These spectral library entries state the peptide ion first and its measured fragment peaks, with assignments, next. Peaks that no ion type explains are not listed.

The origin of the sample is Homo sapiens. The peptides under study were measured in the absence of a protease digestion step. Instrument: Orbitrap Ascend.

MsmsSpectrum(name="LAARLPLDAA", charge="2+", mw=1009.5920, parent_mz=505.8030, moz=np.array([157.134, 159.077, 161.092, 183.149, 185.129, 187.072, 211.145, 258.109, 276.119, 326.171, 368.248, 369.218, 397.212, 412.267, 439.255, 486.258, 496.802, 497.360, 525.351, 599.337, 622.403, 707.493, 735.488, 737.431, 808.468, 826.477, 850.515, 879.504, 897.520, 921.553]), intensity=np.array([95, 70, 82, 44, 44, 39, 15, 16, 12, 35, 12, 21, 14, 82, 12, 24, 11, 18, 90, 20, 80, 79, 219, 260, 287, 236, 1000, 55, 109, 199]), label=["a2", "int DA-CO", "y2", "int LP-CO", "b2", "int DA", "int LP", "y3-H2O", "y3", "int PLD", "b7²⁺", "y7-H2O²⁺", "int PLDA", "b4", "int LPLD", "y5", "precursor-H2O²⁺", "a5", "b5", "y6", "b6", "a7", "b7", "y7-H2O", "y8-H2O", "y8", "b8", "y9-H2O", "y9", "b9"])
Confidence: almost certain